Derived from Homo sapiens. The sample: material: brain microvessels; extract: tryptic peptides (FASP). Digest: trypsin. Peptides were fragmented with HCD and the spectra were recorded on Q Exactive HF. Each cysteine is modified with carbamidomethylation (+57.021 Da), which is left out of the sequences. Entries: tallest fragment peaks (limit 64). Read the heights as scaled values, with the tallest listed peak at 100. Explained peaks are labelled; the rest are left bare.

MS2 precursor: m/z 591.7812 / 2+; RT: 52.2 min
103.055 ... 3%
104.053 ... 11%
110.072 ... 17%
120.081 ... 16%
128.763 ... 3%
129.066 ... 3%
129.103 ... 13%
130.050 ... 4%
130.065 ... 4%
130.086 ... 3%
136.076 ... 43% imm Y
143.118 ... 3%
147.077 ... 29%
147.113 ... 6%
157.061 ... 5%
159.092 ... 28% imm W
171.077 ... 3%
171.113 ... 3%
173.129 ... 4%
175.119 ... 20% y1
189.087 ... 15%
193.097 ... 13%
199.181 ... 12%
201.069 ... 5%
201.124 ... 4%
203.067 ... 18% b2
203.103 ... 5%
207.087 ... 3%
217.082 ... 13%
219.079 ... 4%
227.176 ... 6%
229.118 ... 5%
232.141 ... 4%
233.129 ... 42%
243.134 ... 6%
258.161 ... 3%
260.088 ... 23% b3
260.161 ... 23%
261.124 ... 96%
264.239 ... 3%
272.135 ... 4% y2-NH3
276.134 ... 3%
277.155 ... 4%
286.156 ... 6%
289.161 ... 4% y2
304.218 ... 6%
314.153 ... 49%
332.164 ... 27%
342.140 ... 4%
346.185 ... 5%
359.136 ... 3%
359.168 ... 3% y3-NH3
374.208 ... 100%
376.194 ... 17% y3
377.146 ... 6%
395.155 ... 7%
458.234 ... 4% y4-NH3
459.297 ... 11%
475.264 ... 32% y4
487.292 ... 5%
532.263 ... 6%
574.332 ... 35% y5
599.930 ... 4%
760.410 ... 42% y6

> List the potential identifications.
1. SDGYWVVSNR (0.99)

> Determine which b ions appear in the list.
b2 and b3.